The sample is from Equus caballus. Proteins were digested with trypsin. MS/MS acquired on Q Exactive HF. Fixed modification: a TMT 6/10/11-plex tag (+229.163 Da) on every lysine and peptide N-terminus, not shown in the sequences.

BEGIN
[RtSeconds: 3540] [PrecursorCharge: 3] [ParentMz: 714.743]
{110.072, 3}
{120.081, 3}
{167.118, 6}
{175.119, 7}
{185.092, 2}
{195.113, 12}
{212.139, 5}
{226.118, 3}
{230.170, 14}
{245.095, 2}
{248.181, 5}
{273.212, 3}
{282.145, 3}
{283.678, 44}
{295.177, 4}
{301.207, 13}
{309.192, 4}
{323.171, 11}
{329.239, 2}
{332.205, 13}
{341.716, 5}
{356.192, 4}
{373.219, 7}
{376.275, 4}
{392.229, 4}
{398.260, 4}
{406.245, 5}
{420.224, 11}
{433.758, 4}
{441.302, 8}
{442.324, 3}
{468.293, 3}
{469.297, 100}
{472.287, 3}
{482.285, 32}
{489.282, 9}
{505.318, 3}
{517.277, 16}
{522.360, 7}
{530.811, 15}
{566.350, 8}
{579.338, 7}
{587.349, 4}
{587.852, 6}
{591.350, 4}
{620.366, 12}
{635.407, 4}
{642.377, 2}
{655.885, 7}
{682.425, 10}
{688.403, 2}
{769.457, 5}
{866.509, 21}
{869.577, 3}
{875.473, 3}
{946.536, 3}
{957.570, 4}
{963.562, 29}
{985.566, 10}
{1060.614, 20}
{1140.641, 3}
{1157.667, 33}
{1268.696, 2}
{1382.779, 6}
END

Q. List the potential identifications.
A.
1. APAPPPPQPPPPSPLVPTR 99%

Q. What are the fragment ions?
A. {"469.30": "b3", "1157.67": "y11", "482.29": "y9 2+", "963.56": "y9", "866.51": "y8", "1060.61": "y10", "517.28": "int. PPPPQ", "530.81": "y10 2+", "230.17": "cleaved tag", "301.21": "b1", "195.11": "int. PP", "323.17": "int. PPQ", "420.22": "int. PPPQ", "985.57": "b8", "682.43": "y6", "566.35": "b4", "441.30": "a3", "373.22": "y3", "175.12": "y1", "579.34": "y11 2+", "167.12": "int. PP-CO", "1382.78": "y13", "769.46": "y7", "341.72": "y6 2+", "356.19": "y3-NH3", "591.35": "int. PPSPLV", "957.57": "a8", "433.76": "y8 2+", "398.26": "b2", "282.15": "int. PPS", "1140.64": "y11-NH3", "273.21": "a1", "226.12": "int. PQ", "946.54": "y9-NH3", "472.29": "y4", "1268.70": "y12-NH3", "185.09": "int. PS"}

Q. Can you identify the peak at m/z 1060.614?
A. Peak m/z 1060.614 -> y10: the last 10 residues (PPPSPLVPTR), charge 1+.

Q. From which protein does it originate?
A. Cordon-bleu WH2 repeat protein (COBL, A0A3Q2LJH2), residues 378 to 396.

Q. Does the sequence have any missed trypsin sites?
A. Missed cleavages: none.